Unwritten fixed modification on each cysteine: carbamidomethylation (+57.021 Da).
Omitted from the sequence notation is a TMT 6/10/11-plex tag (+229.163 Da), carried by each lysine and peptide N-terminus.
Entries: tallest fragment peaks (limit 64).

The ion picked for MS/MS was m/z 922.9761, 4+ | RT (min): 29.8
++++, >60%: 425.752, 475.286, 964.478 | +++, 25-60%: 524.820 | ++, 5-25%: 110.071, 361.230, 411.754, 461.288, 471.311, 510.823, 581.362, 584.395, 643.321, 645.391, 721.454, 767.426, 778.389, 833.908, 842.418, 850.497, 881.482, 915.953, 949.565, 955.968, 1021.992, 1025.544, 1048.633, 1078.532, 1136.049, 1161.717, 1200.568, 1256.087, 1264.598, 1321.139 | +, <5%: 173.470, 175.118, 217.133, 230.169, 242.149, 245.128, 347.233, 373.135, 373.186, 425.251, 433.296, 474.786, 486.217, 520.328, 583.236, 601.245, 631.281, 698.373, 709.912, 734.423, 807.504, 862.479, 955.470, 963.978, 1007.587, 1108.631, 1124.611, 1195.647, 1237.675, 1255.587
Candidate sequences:
  QLLHEVVIQEDLDPFQCSAETAEQFKR 99%
PTMs: only the fixed ones
Formula: C157[13C]8H260N40[15N]2O51S
Monoisotopic mass: 3687.8972 Da
Mass error: -5.9 ppm
Intensity explained: 87%
Cleavages seen: 21 of 26
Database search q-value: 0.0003
Species: Chaetomium thermophilum
Order taken from the database: Q1-L2, S18-A19, A22-E23, Q24-K26
Matched peaks: 964.478 y14++ | 425.752 b5++ | 475.286 b6++ | 524.820 b7++ | 361.230 b4++ | 1021.992 y15++ | 584.395 b3 | 778.389 y11++ | 949.565 b6 | 850.497 b5 | 842.418 y12++ | 1048.633 b7 | 1200.568 y18++ | 767.426 b11++ | 1136.049 y17++ | 1078.532 y16++ | 955.968 y14-NH3++ | 721.454 b4 | 581.362 b8++ | 915.953 y13++ | 1256.087 y19-NH3++ | 1161.717 b8 | 110.071 immonium H | 645.391 b9++ | 471.311 b2 | 1264.598 y19++ | 643.321 y14+++ | 1321.139 y20++ | 833.908 y12-NH3++ | 881.482 b13++ | 698.373 y10++ | 1108.631 y7 | 230.169 intact tag | 955.470 y14-H2O++ | 373.186 PFQ internal | 175.118 y1 | 807.504 y4 | 709.912 b10++ | 1255.587 y19-H2O++ | 1007.587 y6 | 217.133 PF-CO internal | 245.128 PF internal | 1237.675 y8 | 242.149 IQ internal | 373.135 QED internal | 486.217 IQED internal

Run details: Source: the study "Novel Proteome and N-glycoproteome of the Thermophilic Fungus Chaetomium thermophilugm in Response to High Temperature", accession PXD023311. Sample from Thermochaetoides thermophila. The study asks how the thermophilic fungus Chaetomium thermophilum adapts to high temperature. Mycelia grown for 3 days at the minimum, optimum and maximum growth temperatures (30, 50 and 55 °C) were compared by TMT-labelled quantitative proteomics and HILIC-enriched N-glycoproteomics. Sample conditions: strain: CGMCC 3.17990; material: mycelium; medium: CCM medium; time: 3 days growth; temperature: 30, 50 and 55 °C mixed in one TMT set; fraction: 17. Cleavage enzyme: trypsin. Acquisition: HCD on Q Exactive Plus.